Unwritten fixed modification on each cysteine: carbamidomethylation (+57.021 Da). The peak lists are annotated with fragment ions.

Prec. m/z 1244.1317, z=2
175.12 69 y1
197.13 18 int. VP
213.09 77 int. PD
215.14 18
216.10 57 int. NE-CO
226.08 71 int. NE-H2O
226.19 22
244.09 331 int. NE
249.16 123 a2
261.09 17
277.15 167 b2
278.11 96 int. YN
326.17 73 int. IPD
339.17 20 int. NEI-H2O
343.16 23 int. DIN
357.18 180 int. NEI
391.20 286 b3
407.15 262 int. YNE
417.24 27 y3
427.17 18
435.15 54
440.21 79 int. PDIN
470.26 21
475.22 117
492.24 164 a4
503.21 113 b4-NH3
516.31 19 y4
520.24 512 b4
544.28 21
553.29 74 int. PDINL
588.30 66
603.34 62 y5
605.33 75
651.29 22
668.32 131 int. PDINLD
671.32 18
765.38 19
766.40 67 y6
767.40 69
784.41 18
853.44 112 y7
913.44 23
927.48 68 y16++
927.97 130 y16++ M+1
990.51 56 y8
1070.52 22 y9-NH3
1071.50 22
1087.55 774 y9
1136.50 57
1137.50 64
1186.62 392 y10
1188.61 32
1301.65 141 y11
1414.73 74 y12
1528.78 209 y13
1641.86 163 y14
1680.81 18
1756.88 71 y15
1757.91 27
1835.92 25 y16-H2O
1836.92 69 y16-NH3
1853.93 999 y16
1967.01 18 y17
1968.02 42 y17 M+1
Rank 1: IYNEIPDINLDVPHSYSVLER picked at isotope +1 (confidence 90%)
Formula: C112H172N28O36; Intensity explained: 89%; Bonds covered: 18 of 20

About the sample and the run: Sample source (organism): Homo sapiens. Sample conditions: clinical group: rheumatoid arthritis; material: CD8+ T cells; treatment: tocilizumab; time: 4 months; method: LC-MS/MS Q Exactive. Enzyme used for proteolysis: trypsin. MS/MS fragmentation: HCD.